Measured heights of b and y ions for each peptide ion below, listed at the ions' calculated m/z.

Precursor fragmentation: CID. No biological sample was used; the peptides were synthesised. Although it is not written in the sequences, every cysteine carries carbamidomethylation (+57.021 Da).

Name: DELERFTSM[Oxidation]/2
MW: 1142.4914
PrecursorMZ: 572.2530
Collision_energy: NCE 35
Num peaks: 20
166.053 10 y1+
245.077 48 b2+
253.085 63 y2+
322.156 1 b5++
329.155 1 y5++
354.133 16 y3+
358.161 21 b3+
446.214 1 b7++
450.218 67 y7++
487.203 20 b4+
489.730 3 b8++
501.201 26 y4+
514.740 3 y8++
643.305 30 b5+
657.302 53 y5+
786.345 66 y6+
790.373 32 b6+
891.421 100 b7+
899.429 53 y7+
978.453 52 b8+

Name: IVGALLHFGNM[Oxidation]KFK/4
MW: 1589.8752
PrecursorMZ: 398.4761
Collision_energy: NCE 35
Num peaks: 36
147.113 1 y1+
147.594 1 y2++
213.160 6 b2+
228.456 1 y5+++
270.181 1 b3+
285.159 1 y4++
294.181 1 y2+
296.486 1 y7+++
341.218 1 b4+
342.173 1 y8+++
342.181 1 y5++
352.726 1 b7++
370.692 1 y6++
379.867 1 y9+++
417.562 3 y10+++
422.276 1 y3+
426.261 1 b8++
433.241 1 b12+++
441.241 1 y11+++
444.226 1 y7++
454.302 2 b5+
454.771 2 b9++
460.248 100 y12+++
482.264 1 b13+++
493.271 19 y13+++
511.793 1 b10++
512.755 2 y8++
567.386 1 b6+
569.297 3 y9++
569.312 3 y4+
625.839 6 y10++
649.358 1 b12++
661.358 1 y11++
683.354 1 y5+
689.869 2 y12++
740.376 1 y6+

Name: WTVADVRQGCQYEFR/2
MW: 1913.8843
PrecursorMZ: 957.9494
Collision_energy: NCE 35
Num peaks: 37
288.134 1 b2+
322.187 8 y2+
387.203 1 b3+
414.722 1 b7++
451.230 1 y3+
458.240 1 b4+
480.206 1 y7++
507.262 1 b9++
544.235 1 y8++
573.267 1 b5+
587.277 1 b10++
614.293 2 y4+
622.285 1 y9++
671.820 100 y10++
672.335 100 b6+
729.333 3 y11++
742.352 1 y5+
764.852 1 y12++
797.359 1 b13++
814.386 1 y13++
828.436 3 b7+
864.910 1 y14++
870.894 1 b14++
902.383 1 y6+
959.404 1 y7+
1013.516 1 b9+
1087.463 6 y8+
1173.547 1 b10+
1243.564 1 y9+
1301.606 1 b11+
1342.632 1 y10+
1457.659 1 y11+
1464.669 1 b12+
1528.696 1 y12+
1593.711 7 b13+
1627.765 1 y13+
1740.780 2 b14+